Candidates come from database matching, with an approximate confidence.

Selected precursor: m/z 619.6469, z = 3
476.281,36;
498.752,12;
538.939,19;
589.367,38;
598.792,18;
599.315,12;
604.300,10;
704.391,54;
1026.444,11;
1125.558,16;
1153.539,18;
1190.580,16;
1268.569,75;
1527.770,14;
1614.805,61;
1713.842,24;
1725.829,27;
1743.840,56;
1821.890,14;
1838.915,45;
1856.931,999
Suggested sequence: LESYLPGILEDITSIR with a calcium ion in place of two protons (+37.947 Da) (unlocalised)
Confidence: uncertain, 40%
Alternatives: -
Measured neutral mass: 1855.919 Da
Fragment ions: y4 at 476.281, y14+++ at 538.939, y5 at 589.367, y6 at 704.391, b10 at 1153.539, b11 at 1268.569, y13 at 1527.770, y14 at 1614.805, y15-H2O at 1725.829, y15 at 1743.840, prec at 1856.931

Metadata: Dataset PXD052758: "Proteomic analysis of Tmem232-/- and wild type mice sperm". The sample was obtained from Mus musculus. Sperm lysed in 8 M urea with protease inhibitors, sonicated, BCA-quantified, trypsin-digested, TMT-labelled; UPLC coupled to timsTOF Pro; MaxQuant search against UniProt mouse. Conditions of this sample: material: sperm from caudal epididymis; time: 8 weeks old; multiplexed genotypes: Tmem232 knockout and wild type. Proteolysis was carried out with trypsin. Instrument for these spectra: timsTOF Pro. Charge deconvolution was applied to those fragments whose charge was readable.